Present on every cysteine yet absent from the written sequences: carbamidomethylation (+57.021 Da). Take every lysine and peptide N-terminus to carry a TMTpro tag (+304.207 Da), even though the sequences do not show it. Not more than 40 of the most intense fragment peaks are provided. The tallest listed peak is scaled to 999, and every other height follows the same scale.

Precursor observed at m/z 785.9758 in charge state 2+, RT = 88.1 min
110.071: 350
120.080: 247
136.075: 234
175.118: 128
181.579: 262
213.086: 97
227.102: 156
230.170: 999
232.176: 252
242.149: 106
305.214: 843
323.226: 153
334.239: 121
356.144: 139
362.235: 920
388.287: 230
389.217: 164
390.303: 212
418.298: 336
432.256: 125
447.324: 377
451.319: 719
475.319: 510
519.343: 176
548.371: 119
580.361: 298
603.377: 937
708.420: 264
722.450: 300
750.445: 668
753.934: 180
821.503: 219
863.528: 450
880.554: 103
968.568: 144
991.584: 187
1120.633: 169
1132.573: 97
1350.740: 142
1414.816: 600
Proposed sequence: GIQFLQEK
Match confidence: 99%
Mods: only the fixed ones | Chemical formula: C60[13C]14H121N13[15N]4O19 | Mass error: -0.3 ppm | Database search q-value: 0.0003 | Protein: Golgi-specific brefeldin A-resistance guanine nucleotide exchange factor 1 (Gbf1, Q6DFZ1) | Residues: 717-724 | Observed mass: 1569.937 Da
Fragment assignments: {"120.08": "immonium F", "242.15": "int IQ", "305.21": "cleaved tag", "334.24": "a1", "362.24": "b1", "389.22": "int IQF", "447.32": "a2", "451.32": "y1", "475.32": "b2", "580.36": "y2", "603.38": "b3", "708.42": "y3", "722.45": "a4", "750.45": "b4", "821.50": "y4", "863.53": "b5", "968.57": "y5", "991.58": "b6", "1120.63": "b7"}

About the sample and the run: Source organism: Mus musculus. Experimental condition: material: chondrocytes; extract: total protein (unenriched); fraction: 02. The digest was prepared with trypsin. The mass spectrometer was Orbitrap Fusion Lumos.